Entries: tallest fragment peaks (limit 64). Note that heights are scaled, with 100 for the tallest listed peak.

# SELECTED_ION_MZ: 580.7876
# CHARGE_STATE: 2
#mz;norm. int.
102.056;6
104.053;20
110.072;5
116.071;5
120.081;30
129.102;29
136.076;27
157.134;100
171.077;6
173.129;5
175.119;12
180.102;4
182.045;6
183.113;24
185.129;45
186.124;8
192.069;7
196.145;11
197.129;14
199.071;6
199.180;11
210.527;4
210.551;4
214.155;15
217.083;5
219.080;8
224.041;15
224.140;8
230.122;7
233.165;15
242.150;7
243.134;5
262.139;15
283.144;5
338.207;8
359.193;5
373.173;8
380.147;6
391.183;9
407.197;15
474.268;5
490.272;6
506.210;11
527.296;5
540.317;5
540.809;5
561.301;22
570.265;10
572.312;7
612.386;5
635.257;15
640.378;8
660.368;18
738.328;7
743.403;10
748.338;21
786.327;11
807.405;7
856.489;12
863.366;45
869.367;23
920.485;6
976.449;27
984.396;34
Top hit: ALIDIEN[+0.9840]EDK
Conf.: 99%
Mods: deamidation on N7 | Theoretical neutral mass: 1159.5608 Da | Error: -0.2 ppm | Share of listed intensity explained: 38% | Backbone bonds with an ion: 7 of 9 | Taxon: Bacillus subtilis | Measured neutral mass: 1159.561 Da
Marked peaks:
ion	m/z
y2	262.139
y3	391.183
y4	506.210
y5	635.257
y6	748.338
y7	863.366
y8	976.449
b2	185.129
y1-H2O	129.102
y3-H2O	373.173
a2	157.134
E immonium	102.056

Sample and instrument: Biological source: Bacillus subtilis subsp. subtilis str. 168. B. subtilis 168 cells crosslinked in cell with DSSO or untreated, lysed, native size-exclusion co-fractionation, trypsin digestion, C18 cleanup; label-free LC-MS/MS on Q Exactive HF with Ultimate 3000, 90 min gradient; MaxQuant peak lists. Sample conditions: strain: 168. Peptides were produced with trypsin as the protease.